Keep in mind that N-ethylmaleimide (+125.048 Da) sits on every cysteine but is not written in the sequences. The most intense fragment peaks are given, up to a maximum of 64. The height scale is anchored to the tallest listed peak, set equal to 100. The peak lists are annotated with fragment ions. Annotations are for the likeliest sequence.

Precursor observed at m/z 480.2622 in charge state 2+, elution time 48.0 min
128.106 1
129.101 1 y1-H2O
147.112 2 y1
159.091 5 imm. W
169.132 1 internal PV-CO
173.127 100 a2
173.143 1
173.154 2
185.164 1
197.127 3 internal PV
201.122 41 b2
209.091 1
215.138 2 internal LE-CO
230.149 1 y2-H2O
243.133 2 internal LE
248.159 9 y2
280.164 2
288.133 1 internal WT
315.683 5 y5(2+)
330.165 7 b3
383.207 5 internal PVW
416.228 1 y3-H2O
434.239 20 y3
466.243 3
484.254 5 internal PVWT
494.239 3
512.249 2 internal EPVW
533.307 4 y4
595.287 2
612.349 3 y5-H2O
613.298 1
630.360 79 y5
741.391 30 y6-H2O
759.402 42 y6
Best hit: SLEPVWTK
Assignment confidence: firm, 99%
Mods: none | Molecular formula: C45H70N10O13 | Monoisotopic mass: 958.5124 Da | Precursor error: -2.6 ppm | Matched intensity: 96%

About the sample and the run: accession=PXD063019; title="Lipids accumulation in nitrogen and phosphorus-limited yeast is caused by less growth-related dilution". Organisms in this study: Yarrowia lipolytica and Rhodotorula toruloides. Recorded for this sample: strain: IFO0880; material: cells; method: label-free data-dependent acquisition, Orbitrap Fusion Lumos. Proteolytic enzyme: trypsin. The data were collected using HCD fragmentation.